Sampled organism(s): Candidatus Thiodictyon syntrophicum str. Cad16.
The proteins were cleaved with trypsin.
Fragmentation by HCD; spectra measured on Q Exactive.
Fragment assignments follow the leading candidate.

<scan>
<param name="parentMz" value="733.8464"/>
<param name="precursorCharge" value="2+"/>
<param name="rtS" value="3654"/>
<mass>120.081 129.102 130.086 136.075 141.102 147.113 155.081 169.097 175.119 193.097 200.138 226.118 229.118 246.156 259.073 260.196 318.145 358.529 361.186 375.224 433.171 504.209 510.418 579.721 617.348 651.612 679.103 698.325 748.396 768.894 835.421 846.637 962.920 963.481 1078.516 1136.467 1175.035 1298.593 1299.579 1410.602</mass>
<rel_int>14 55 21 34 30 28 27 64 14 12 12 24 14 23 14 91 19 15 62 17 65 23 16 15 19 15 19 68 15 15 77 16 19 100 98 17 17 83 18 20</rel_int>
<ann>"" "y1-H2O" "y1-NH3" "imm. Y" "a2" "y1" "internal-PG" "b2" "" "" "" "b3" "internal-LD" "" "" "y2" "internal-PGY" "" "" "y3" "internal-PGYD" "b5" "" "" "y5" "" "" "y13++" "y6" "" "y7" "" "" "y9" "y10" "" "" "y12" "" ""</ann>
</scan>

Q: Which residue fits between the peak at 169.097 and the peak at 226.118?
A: gap=57.021; residue=glycine (G); residue mass=57.021

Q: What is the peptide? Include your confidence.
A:
* APGYDGASMELDLK - very strong

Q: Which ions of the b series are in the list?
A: b2, b3 and b5.

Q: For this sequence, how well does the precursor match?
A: Referenced to the computed m/z of 733.8452, the error is +1.6 ppm.

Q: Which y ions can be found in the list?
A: y1, y2, y3, y5, y6, y7, y9, y10, y12 and y13.

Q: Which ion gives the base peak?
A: The annotation at m/z 963.481 is y9, which stands for the last 9 residues (GASMELDLK), charge 1+.